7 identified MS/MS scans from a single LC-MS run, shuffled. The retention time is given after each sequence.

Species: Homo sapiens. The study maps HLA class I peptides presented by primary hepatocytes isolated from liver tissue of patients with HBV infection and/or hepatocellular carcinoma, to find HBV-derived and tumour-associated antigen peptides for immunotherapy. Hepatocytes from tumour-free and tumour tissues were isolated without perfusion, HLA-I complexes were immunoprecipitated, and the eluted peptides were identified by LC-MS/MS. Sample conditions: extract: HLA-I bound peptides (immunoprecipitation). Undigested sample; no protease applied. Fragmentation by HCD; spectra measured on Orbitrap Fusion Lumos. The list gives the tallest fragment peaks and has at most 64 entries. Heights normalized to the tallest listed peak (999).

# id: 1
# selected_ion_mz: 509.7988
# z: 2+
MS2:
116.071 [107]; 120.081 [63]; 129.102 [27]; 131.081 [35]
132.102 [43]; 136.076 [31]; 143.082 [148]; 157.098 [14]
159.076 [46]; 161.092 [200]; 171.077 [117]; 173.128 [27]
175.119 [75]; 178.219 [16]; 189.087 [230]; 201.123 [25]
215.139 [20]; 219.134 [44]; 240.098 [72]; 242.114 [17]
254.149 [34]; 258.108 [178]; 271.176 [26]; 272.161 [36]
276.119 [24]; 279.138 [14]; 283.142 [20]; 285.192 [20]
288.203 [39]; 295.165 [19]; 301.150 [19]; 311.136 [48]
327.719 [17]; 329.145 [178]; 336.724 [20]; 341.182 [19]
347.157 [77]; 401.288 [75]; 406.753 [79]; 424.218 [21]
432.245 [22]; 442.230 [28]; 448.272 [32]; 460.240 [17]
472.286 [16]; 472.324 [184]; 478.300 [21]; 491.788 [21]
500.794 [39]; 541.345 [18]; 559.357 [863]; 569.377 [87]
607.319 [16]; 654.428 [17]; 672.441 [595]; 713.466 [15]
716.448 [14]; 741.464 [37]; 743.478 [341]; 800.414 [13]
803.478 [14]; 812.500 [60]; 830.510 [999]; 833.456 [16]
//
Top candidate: STSALSAILR - 0.99
Ion assignments:
y8 830.510
y5 559.357
y6 672.441
y7 743.478
b2 189.087
a2 161.092
y4 472.324
b4-18 329.145
b3-18 258.108
b2-18 171.077
y8-18^2+ 406.753
b4 347.157
y3 401.288
y1 175.119
y8-18 812.500
internal SA 159.076
y2 288.203
parent-18^2+ 500.794
internal SAL 272.161
internal SA-28 131.081
internal SAL-18 254.149
b5-18 442.230
internal LS-28 173.128
y2-17 271.176
internal LS 201.123
b3 276.119
a5 432.245
y6^2+ 336.724
y5-18 541.345
y6-18^2+ 327.719
b5 460.240
y6-18 654.428
Retention time: 65.0 min

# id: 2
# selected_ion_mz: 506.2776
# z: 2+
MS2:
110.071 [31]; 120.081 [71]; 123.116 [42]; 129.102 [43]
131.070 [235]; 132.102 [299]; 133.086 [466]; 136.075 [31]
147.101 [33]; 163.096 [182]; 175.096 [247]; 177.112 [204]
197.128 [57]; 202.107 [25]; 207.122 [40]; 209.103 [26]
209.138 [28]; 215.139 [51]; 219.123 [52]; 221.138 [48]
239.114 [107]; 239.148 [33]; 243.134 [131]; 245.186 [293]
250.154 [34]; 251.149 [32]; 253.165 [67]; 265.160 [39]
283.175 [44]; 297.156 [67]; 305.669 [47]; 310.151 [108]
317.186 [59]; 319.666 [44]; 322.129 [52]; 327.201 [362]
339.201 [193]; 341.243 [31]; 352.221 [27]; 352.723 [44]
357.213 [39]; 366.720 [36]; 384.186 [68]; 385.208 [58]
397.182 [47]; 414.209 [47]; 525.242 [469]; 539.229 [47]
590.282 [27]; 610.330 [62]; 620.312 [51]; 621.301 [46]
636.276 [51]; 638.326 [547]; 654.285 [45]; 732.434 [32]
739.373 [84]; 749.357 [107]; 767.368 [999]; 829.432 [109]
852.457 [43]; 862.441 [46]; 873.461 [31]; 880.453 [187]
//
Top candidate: THASQIELL - 0.99
Ion assignments:
b7 767.368
b6 638.326
b5 525.242
y1 132.102
y2 245.186
b8 880.453
internal IE 243.134
b3 310.151
b7-18 749.357
b2 239.114
a7 739.373
b7^2+ 384.186
a6 610.330
internal IE-28 215.139
b6-18 620.312
b4 397.182
b8-18 862.441
b6-17 621.301
b6^2+ 319.666
a8 852.457
imm H 110.071
internal HA 209.103
Retention time: 60.0 min

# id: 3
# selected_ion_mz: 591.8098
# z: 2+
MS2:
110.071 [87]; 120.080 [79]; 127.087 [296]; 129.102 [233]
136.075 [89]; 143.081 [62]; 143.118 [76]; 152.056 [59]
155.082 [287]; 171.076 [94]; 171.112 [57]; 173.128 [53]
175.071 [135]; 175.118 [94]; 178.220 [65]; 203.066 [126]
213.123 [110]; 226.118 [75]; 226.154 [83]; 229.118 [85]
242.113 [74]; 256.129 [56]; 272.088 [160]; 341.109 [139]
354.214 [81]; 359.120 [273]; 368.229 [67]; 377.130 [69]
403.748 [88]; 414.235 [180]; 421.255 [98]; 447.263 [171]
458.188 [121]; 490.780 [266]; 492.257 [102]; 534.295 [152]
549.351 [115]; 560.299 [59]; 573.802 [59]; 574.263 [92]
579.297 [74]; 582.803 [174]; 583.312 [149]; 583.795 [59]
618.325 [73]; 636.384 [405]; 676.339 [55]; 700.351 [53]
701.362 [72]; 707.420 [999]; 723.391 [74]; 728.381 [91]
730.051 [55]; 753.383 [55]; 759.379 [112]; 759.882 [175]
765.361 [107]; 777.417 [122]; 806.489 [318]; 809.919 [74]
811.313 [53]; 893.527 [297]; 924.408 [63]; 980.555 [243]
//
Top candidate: DSSSVASKVFR - 0.99
Ion assignments:
y6 707.420
y5 636.384
y7 806.489
y8 893.527
b4-18 359.120
y9^2+ 490.780
y9 980.555
parent-18^2+ 582.803
y8^2+ 447.263
b3-18 272.088
y10^2+ 534.295
a2 175.071
b2 203.066
b5-18 458.188
y4 549.351
y3 421.255
y1 175.118
y7^2+ 403.748
y6^2+ 354.214
imm F 120.080
internal VA-28 143.118
b4 377.130
internal VA 171.112
Retention time: 43.2 min

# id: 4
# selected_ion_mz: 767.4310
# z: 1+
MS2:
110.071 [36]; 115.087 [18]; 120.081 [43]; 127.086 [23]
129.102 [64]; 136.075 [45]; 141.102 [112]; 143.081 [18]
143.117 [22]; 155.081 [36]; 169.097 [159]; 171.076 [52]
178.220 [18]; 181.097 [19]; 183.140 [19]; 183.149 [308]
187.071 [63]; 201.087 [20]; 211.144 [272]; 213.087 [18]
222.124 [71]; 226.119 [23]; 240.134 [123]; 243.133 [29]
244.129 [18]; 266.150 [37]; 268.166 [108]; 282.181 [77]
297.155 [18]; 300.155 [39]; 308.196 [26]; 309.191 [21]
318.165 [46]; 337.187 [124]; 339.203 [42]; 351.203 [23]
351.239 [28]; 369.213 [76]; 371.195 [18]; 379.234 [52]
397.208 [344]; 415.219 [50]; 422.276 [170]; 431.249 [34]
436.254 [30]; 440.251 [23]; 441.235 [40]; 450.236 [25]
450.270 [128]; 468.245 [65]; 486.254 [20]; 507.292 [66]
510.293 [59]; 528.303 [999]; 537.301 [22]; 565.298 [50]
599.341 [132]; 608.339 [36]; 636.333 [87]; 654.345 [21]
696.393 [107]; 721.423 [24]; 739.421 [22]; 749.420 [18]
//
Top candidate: APAPIGEL - 0.99
Ion assignments:
y5 528.303
internal PIGE 397.208
internal PI-28 183.149
internal PI 211.144
a5 422.276
b2 169.097
y6 599.341
b5 450.270
b4 337.187
b3 240.134
a2 141.102
internal PIG 268.166
y7 696.393
b7 636.333
internal API 282.181
b6 507.292
internal GE 187.071
y5-18 510.293
internal PAPI 379.234
internal PAPIGE 565.298
y3 318.165
internal APIG 339.203
y3-18 300.155
internal PAP 266.150
a7 608.339
y4 431.249
internal PAPIG 436.254
y2-18 243.133
a4 309.191
parent-18 749.420
Retention time: 63.7 min

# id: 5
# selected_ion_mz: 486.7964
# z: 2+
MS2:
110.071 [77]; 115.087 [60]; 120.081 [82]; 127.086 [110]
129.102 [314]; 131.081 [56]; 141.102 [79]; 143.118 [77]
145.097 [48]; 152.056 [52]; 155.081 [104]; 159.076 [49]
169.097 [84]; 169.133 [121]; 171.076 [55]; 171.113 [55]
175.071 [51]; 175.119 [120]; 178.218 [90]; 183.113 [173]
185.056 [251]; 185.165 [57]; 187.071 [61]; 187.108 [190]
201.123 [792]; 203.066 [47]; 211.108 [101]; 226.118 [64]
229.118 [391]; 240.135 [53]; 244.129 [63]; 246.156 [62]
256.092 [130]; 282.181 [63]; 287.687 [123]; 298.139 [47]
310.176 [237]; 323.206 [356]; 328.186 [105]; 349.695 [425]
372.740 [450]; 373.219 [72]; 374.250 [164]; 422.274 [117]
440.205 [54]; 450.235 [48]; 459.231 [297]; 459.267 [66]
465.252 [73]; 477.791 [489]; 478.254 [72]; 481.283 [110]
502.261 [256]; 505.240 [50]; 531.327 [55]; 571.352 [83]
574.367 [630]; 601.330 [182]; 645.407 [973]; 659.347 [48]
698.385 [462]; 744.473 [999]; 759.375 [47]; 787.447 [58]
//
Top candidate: EVVASIKAR - 0.99
Ion assignments:
y7 744.473
y6 645.407
a2 201.123
y5 574.367
parent-18^2+ 477.791
y7^2+ 372.740
b2 229.118
y6^2+ 323.206
b3-18 310.176
y3 374.250
y5^2+ 287.687
y1 175.119
y8^2+ 422.274
b3 328.186
b2-18 211.108
internal VA-28 143.118
y2 246.156
internal AS-28 131.081
internal VA 171.113
internal AS 159.076
Probable co-eluting peptide: DSAPVETPR/2 at m/z 486.24, with b2 203.066, y3 373.219, y4 502.261, y5 601.330, y6 698.385
Retention time: 30.7 min

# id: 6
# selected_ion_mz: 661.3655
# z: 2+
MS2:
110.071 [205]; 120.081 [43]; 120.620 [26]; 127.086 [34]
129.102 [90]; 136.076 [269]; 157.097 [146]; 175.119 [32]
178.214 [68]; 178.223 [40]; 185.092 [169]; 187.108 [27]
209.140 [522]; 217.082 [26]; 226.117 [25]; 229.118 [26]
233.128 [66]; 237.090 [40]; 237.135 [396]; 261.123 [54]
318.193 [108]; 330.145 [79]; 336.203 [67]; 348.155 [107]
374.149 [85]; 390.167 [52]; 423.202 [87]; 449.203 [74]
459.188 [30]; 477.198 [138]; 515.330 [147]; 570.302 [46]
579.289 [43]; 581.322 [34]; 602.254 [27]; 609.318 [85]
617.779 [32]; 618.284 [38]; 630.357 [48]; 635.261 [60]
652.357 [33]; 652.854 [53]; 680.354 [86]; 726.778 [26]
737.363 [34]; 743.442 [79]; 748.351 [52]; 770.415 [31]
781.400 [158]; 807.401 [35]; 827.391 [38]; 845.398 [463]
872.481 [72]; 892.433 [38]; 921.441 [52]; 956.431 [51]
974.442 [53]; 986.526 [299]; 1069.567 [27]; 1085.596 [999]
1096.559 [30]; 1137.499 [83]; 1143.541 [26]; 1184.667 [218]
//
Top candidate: HVVNEIDNILR - 0.99
Ion assignments:
y9 1085.596
a2 209.140
b2 237.135
y8 986.526
y10 1184.667
imm H 110.071
y4 515.330
b3-18 318.193
y6 743.442
y7 872.481
b3 336.203
parent-17^2+ 652.854
b8 921.441
y5 630.357
b5 579.289
b7 807.401
parent-18^2+ 652.357
y1 175.119
internal ID 229.118
Probable co-eluting peptide: SPYEPLNFHAM[Oxidation]/2 at m/z 661.30, with b2 185.092, y2 237.090, b3 348.155, y3 374.149, b4 477.198, y5 635.261, y7 845.398, y8 974.442, y9 1137.499
Retention time: 59.2 min

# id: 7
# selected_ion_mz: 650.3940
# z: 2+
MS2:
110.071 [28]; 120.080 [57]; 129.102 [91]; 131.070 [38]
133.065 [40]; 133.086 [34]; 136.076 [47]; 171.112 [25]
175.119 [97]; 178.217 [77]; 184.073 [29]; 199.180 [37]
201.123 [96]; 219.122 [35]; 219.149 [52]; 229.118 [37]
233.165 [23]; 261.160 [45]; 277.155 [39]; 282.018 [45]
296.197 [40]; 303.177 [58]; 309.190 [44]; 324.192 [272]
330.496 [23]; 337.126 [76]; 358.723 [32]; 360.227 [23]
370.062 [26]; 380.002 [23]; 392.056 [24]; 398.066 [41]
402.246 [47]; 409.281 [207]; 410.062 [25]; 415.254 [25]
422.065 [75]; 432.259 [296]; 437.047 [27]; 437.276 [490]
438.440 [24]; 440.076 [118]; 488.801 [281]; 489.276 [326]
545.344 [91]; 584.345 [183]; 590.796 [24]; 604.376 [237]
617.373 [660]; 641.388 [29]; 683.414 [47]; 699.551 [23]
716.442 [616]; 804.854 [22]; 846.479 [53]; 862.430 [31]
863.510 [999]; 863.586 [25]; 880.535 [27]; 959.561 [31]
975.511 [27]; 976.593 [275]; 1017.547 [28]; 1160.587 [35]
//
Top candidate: [Gln->pyro-Glu]-QVIIFVKSVQR - 0.99
Ion assignments:
y7 863.510
y5 617.373
y6 716.442
b4 437.276
y4 489.276
y7^2+ 432.259
y8^2+ 488.801
y8 976.593
b3 324.192
a4 409.281
b5 584.345
y1 175.119
y9^2+ 545.344
y2 303.177
imm F 120.080
y7-17 846.479
y3 402.246
b6 683.414
internal IF 261.160
y5^2+ 309.190
a3 296.197
y6^2+ 358.723
y8-17 959.561
parent-18^2+ 641.388
b8-18 880.535
internal IFV 360.227
internal IF-28 233.165
Retention time: 75.9 min